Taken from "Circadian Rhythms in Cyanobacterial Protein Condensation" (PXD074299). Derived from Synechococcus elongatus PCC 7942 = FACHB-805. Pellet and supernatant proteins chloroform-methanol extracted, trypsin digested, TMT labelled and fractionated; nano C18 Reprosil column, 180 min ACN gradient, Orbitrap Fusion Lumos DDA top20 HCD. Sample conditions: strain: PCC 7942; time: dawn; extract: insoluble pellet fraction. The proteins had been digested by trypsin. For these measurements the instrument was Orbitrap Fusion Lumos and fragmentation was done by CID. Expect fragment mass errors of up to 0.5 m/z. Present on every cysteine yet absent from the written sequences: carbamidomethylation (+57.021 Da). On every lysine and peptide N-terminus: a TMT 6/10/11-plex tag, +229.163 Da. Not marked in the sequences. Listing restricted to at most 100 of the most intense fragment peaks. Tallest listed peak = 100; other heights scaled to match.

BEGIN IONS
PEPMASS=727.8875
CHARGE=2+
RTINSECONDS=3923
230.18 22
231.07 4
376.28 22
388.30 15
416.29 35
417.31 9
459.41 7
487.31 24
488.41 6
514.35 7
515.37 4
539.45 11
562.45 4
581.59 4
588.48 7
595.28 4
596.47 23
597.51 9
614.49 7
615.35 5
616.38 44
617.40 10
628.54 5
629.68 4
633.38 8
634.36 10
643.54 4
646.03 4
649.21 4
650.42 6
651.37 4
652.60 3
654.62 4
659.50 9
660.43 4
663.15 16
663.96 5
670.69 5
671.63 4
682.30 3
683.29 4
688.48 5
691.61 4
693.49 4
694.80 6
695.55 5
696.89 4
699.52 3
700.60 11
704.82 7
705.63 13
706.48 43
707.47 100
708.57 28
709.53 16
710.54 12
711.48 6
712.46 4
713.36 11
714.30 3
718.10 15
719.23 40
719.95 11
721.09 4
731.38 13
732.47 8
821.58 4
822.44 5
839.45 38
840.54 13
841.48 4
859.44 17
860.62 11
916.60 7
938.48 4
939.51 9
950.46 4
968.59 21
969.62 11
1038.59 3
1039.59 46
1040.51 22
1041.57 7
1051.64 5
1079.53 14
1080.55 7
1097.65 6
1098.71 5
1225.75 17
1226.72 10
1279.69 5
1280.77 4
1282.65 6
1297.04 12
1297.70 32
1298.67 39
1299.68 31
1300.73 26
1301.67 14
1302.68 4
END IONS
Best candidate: WAEDQGYK
How sure: 0.99
Mods: only the fixed ones; Elemental formula: C61[13C]8H101N13[15N]2O19; Mass error: -0.2 ppm; Intensity explained: 52%; Backbone bonds with an ion: 7 of 7; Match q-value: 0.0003; Measured neutral mass: 1453.760 Da
Peak annotations: 376.28 y1; 388.30 a1; 416.29 b1; 417.31 b1 13C; 459.41 a2; 487.31 b2; 488.41 b2 13C; 539.45 y2; 588.48 a3; 596.47 y3; 597.51 y3 13C; 616.38 b3; 617.40 b3 13C; 707.47 y4-NH3; 708.57 y4-NH3 13C; 713.36 b4-H2O; 714.30 b4-H2O 13C; 719.23 p-H2O^2; 731.38 b4; 822.44 y5-NH3; 839.45 y5; 840.54 y5 13C; 859.44 b5; 860.62 b5 13C; 916.60 b6; 950.46 y6-H2O; 968.59 y6; 969.62 y6 13C; 1039.59 y7; 1040.51 y7 13C; 1079.53 b7; 1080.55 b7 13C